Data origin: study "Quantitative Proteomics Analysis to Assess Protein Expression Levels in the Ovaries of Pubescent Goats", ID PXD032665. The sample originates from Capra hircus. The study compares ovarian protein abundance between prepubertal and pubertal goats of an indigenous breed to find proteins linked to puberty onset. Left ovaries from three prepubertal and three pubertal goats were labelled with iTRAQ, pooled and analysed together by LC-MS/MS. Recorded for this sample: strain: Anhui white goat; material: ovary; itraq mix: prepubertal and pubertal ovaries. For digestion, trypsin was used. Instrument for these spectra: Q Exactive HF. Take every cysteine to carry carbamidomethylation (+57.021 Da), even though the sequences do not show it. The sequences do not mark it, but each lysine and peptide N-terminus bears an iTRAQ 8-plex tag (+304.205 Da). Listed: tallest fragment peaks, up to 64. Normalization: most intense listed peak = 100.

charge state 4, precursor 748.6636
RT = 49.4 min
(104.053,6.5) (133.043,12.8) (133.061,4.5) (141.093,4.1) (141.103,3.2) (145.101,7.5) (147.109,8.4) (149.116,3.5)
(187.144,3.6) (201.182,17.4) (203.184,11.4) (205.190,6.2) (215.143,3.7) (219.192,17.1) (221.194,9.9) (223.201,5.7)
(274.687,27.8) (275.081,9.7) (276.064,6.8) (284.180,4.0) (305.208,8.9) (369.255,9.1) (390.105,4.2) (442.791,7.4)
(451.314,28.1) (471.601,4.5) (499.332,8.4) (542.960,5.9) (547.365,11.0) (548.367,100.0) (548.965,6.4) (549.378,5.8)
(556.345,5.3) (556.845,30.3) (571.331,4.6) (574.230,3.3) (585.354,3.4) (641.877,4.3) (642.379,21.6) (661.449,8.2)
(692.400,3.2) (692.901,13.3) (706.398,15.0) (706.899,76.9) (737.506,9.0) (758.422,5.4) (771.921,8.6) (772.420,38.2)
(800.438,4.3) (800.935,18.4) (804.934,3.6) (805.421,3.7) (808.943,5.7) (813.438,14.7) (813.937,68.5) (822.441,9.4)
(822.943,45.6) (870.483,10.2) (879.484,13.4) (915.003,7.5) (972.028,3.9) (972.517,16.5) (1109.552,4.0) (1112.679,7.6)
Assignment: KFLDGNEMTLADCNLLPK
Probability correct: 0.99
Close rivals: none in contention
Elemental formula: C111[13C]21H219N32[15N]3O38S2
Mass error: -2.8 ppm
Intensity explained: 69%
Backbone bonds with an ion: 16 of 17
Residues the ladder does not order: C13-N14
Annotated peaks: 451.314: y1, 548.367: y2, 274.687: y2++, 661.449: y3, 737.506: b1, 369.255: b1++, 442.791: b2++, 499.332: b3++, 1112.679: b4, 556.845: b4++, 585.354: b5++, 642.379: b6++, 706.899: b7++, 772.420: b8++, 822.943: b9++, 879.484: b10++, 915.003: b11++, 972.517: b12++, 1109.552: b14++, 813.937: b9-H2O++, 870.483: b10-H2O++, 275.081: int CN, 276.064: int DC, 390.105: int DCN, 104.053: imm. M, 133.043: imm. C(cam), 305.208: tag ion